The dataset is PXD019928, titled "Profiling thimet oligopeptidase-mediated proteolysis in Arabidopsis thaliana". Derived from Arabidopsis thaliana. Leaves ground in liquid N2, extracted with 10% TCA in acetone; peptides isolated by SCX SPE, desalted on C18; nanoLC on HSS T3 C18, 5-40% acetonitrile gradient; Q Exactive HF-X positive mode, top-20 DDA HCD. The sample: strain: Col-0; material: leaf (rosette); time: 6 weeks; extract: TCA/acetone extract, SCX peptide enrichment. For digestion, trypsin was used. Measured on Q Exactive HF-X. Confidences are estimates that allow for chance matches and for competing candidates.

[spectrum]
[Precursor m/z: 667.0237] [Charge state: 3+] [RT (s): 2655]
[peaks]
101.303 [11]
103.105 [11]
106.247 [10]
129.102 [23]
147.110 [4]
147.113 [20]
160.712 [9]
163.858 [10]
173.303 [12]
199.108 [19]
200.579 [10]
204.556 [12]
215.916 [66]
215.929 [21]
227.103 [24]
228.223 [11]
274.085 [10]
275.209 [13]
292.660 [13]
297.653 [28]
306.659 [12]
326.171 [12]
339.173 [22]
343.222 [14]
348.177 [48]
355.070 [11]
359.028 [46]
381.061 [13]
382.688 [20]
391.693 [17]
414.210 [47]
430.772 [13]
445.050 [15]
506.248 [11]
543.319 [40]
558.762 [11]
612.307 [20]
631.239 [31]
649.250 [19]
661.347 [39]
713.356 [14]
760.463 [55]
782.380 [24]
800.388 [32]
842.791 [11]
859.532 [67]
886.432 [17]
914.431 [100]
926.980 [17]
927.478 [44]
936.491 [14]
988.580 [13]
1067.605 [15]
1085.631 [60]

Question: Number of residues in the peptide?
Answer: Residues: 17.

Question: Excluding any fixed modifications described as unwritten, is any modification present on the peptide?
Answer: Modified: yes (acetylation on the N-terminus).

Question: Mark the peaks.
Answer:
y1-H2O	129.102
y1	147.113
int PT	199.108
int PE	227.103
y2	275.209
b5-H2O^2+	297.653
b5^2+	306.659
int PEV	326.171
b6-H2O^2+	348.177
b7-H2O^2+	391.693
b3	414.210
b9^2+	506.248
y9^2+	543.319
b5	612.307
precursor-NH3^3+	661.347
b6	713.356
y6	760.463
b7-H2O	782.380
b7	800.388
y7	859.532
a8	886.432
b8	914.431
b16^2+	926.980
y8	988.580
y9	1085.631

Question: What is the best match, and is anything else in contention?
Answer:
* (+42.01)-RTNPTTSNPEVSIREKK | 99%

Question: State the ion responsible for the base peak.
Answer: m/z 914.431 is due to b8, that is, the first 8 residues (RTNPTTSN), charge 1+.

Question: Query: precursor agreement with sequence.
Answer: The error is -0.1 ppm, given a calculated m/z of 667.0237.

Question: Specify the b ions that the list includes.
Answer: b3, b5, b6, b7, b8, b9 and b16.

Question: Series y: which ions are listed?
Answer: y1, y2, y6, y7, y8 and y9.